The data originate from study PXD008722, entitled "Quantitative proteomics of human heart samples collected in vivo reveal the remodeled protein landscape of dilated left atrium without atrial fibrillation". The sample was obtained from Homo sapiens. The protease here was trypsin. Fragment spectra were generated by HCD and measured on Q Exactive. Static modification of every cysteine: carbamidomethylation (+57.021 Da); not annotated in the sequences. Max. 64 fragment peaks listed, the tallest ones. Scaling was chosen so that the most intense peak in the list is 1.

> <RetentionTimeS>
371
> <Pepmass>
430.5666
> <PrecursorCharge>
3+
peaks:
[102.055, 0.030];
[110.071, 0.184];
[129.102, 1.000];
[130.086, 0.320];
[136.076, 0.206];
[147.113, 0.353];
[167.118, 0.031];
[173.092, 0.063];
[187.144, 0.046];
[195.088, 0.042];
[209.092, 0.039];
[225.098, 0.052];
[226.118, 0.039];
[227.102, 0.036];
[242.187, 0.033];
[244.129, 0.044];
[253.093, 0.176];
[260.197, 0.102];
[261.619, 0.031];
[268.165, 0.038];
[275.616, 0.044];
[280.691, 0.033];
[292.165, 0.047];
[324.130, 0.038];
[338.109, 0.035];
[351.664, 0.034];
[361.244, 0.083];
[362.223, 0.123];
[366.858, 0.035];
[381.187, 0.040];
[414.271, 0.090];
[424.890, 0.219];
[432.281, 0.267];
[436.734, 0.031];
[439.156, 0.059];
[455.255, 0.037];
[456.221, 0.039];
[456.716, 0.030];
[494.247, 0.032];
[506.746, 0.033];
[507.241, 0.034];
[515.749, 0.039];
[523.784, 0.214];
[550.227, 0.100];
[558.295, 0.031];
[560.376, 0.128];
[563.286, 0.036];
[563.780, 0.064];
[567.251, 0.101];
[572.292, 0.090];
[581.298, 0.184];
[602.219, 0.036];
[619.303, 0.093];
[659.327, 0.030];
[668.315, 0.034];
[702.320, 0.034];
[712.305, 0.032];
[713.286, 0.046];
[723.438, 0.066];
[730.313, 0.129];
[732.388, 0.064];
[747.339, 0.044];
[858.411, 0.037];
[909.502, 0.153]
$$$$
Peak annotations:
147.113 → y1 +K
260.197 → y2 +L
361.244 → y3 +T
432.281 → y4 +A
560.376 → y5 +K
280.691 → y5++
723.438 → y6 +Y
362.223 → y6++
909.502 → y8 +GE
455.255 → y8++
523.784 → y9++ +H
581.298 → y10++ +D
244.129 → b2 +KD
381.187 → b3 +H
567.251 → b5 +GE
730.313 → b6 +Y
858.411 → b7 +K
515.749 → b9++ +AT
572.292 → b10++ +L
129.102 → y1-H2O
130.086 → y1-NH3
242.187 → y2-H2O
414.271 → y4-H2O
226.118 → b2-H2O
227.102 → b2-NH3
550.227 → b5-NH3
275.616 → b5-NH3++
712.305 → b6-H2O
713.286 → b6-NH3
456.221 → b8-H2O++
456.716 → b8-NH3++
506.746 → b9-H2O++
507.241 → b9-NH3++
563.286 → b10-H2O++
563.780 → b10-NH3++
702.320 → a6
424.890 → precursor-NH3+++
173.092 → internal AT
195.088 → internal HG
225.098 → internal DH-CO
253.093 → internal DH
292.165 → internal YK
324.130 → internal HGE
439.156 → internal DHGE
102.055 → imm(E)
110.071 → imm(H)
136.076 → imm(Y)
Leading candidate: KDHGEYKATLK, probability 99%
Modified residues: none
Calculated monoisotopic mass: 1288.6776 Da
Explained intensity: 89%
Backbone bonds with an ion: 9 of 10
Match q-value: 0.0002
Organism: Homo sapiens
Measured neutral mass: 1288.678 Da